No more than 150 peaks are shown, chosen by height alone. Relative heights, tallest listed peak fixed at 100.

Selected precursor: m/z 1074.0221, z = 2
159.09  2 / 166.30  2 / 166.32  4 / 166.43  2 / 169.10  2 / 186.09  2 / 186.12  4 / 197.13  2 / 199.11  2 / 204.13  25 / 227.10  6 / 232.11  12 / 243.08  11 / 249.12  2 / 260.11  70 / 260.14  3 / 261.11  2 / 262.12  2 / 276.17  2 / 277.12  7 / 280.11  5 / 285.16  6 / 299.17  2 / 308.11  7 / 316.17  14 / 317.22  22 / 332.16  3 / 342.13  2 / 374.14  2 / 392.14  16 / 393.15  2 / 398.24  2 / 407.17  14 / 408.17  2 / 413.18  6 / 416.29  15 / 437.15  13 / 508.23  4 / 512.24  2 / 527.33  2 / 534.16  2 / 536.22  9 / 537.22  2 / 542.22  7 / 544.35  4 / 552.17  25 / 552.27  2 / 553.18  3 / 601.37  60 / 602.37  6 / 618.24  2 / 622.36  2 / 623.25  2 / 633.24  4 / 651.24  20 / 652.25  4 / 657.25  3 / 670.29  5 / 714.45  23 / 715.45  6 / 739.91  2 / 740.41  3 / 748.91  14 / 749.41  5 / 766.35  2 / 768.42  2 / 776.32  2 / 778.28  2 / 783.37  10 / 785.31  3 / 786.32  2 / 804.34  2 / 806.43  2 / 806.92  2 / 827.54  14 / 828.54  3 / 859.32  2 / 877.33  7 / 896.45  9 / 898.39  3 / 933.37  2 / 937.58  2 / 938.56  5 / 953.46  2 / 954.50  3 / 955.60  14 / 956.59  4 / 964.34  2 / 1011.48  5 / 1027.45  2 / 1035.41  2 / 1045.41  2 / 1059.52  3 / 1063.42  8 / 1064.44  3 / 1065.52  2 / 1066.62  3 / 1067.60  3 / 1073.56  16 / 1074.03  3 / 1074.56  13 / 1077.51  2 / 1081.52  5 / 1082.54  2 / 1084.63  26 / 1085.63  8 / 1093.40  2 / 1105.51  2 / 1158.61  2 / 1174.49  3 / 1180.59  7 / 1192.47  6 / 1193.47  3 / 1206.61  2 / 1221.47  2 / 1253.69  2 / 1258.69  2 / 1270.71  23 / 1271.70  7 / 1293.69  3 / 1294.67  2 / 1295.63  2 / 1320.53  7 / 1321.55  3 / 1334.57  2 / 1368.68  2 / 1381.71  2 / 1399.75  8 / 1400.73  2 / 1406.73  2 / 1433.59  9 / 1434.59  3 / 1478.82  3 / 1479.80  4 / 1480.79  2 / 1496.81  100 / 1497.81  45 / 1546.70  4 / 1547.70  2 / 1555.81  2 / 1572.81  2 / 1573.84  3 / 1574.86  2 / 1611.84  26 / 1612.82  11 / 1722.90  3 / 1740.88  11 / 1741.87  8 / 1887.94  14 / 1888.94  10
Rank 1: VC(+57.02)FEDPEWEQLIGQVLGK
Posterior probability: 99%
Mods: carbamidomethylation on C2
Matched intensity: 78%
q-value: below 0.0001
Observed mass: 2146.030 Da
Interpreted peaks: 204.13 y(2), 317.22 y(3), 416.29 y(4), 544.35 y(5), 601.37 y(6), 714.45 y(7), 827.54 y(8), 955.60 y(9), 1084.63 y(10), 1270.71 y(11), 1399.75 y(12), 1496.81 y(13), 748.91 y(13)²⁺, 1611.84 y(14), 1740.88 y(15), 1887.94 y(16), 260.11 b(2), 407.17 b(3), 536.22 b(4), 651.24 b(5), 877.33 b(7), 1063.42 b(8), 1192.47 b(9), 1320.53 b(10), 1433.59 b(11), 1546.70 b(12), 186.12 y(2)-H2O, 527.33 y(5)-NH3, 938.56 y(9)-NH3, 1066.62 y(10)-H2O, 1067.60 y(10)-NH3, 1253.69 y(11)-NH3, 1479.80 y(13)-NH3, 739.91 y(13)-H2O²⁺, 633.24 b(5)-H2O, 859.32 b(7)-H2O, 1045.41 b(8)-H2O, 232.11 a(2), 508.23 a(4), 623.25 a(5), 1065.52 prec-NH3²⁺, 1074.03 prec²⁺, 186.09 int GQ, 199.11 int PE-CO, 227.10 int PE, 249.12 int FE-CO, 277.12 int FE, 280.11 int C(+57.02)F-CO, 285.16 int GQV, 299.17 int IGQ, 308.11 int C(+57.02)F, 342.13 int EDP, 374.14 int FED-H2O, 392.14 int FED, 398.24 int IGQV, 413.18 int PEW, 437.15 int C(+57.02)FE, 542.22 int PEWE, 552.17 int C(+57.02)FED, 783.37 int PEWEQL, 159.09 imm W, 261.11 b(2) iso1, 393.15 int FED iso1, 408.17 b(3) iso1, 537.22 b(4) iso1, 553.18 int C(+57.02)FED iso1, 602.37 y(6) iso1, 652.25 b(5) iso1, 715.45 y(7) iso1, 740.41 y(13)-H2O²⁺ iso1, 749.41 y(13)²⁺ iso1, 828.54 y(8) iso1, 1085.63 y(10) iso1, 1193.47 b(9) iso1, 1434.59 b(11) iso1, 1497.81 y(13) iso1, 1547.70 b(12) iso1, 1888.94 y(16) iso1

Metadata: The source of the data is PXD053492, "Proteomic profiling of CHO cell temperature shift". The sample was prepared from Cricetulus griseus. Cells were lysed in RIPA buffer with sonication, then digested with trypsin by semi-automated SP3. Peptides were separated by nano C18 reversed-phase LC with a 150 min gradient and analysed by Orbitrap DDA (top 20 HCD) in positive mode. Sample details: strain: CHO-K1 (monoclonal antibody producing); material: cells; medium: SFM-II; treatment: temperature shift to 31 °C. Protease used: trypsin. Mass spectrometer Orbitrap Eclipse, fragmentation HCD.